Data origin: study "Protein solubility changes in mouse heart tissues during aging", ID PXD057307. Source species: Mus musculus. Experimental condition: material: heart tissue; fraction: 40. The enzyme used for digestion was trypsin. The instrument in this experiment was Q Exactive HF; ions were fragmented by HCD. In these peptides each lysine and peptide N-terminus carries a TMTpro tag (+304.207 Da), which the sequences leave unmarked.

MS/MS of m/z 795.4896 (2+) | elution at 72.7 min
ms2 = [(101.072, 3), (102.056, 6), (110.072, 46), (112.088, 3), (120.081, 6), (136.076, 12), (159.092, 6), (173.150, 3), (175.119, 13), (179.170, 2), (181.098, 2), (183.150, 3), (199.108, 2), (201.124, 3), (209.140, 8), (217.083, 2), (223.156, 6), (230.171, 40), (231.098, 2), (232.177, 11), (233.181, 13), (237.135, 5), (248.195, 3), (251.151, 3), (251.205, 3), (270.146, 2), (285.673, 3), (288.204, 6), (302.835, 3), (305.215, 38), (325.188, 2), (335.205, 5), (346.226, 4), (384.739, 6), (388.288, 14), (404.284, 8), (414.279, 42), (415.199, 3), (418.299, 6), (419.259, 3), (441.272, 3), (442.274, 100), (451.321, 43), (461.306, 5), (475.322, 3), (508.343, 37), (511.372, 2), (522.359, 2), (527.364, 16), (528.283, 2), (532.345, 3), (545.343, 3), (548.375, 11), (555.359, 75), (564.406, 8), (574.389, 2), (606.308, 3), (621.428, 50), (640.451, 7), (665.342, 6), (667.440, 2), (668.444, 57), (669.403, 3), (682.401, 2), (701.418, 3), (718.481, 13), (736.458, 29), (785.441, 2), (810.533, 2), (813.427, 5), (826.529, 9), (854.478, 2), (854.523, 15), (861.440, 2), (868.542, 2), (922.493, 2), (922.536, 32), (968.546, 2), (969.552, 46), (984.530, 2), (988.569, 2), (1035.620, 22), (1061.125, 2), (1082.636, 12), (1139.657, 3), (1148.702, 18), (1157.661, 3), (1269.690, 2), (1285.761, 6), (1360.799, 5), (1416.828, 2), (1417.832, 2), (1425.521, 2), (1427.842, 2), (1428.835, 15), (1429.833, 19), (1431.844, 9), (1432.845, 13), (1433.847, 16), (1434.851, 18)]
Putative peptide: HLLWDLGK (very high, 99%)
Mods: only the fixed ones; Monoisotopic mass: 1588.9586 Da; Share of listed intensity explained: 62%; Source protein: Succinate dehydrogenase cytochrome b560 subunit, mitochondrial (Sdhc, Q9CZB0)
Peak annotations: 110.072 is H immonium; 159.092 is W immonium; 305.215 is tag ion; 414.279 is a1; 415.199 is internal LWD; 442.274 is b1; 451.321 is y1; 508.343 is y2; 527.364 is a2; 528.283 is internal LLWD; 555.359 is b2; 621.428 is y3; 640.451 is a3; 668.444 is b3; 736.458 is y4; 826.529 is a4; 854.523 is b4; 922.536 is y5; 969.552 is b5; 1035.620 is y6; 1082.636 is b6; 1139.657 is b7; 1148.702 is y7